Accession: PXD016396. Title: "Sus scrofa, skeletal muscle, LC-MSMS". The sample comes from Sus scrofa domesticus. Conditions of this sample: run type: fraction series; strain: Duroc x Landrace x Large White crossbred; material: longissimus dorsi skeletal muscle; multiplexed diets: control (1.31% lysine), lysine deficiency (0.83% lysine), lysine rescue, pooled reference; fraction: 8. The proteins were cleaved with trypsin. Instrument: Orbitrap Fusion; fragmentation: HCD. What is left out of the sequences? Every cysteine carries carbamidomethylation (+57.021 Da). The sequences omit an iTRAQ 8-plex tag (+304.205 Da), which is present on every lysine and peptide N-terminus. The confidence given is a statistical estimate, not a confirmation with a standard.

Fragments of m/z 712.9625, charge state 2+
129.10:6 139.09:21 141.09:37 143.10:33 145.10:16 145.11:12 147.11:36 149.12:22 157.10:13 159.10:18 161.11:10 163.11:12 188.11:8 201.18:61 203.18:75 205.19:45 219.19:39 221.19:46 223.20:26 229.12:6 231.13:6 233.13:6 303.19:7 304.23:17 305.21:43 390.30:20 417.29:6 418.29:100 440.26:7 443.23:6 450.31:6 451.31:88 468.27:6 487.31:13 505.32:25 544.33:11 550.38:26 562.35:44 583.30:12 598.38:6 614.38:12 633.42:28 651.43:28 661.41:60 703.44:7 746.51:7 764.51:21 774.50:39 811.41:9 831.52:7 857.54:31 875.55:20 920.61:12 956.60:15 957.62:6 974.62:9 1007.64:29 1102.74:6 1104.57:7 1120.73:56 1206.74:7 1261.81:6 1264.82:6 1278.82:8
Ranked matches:
#1 LSGVLTVK: 99%
Modifications: only the fixed ones
Chemical formula: C51[13C]14H117N15[15N]2O17
Theoretical neutral mass: 1423.9224 Da
Matched intensity: 45%
Observed mass: 1423.910 Da
Residues whose order the peaks leave open: none
Identified fragments: 418.29: b1, 451.31: y1, 661.41: b4, 562.35: b3, 774.50: b5, 857.54: b6-18, 1007.64: y7, 633.42: y3-18, 651.43: y3, 550.38: y2, 505.32: b2, 764.51: y4, 390.30: a1, 875.55: b6, 956.60: b7-18, 487.31: b2-18, 157.10: int. GV, 920.61: y6, 544.33: b3-18, 974.62: b7, 746.51: y4-18, 129.10: int. GV-28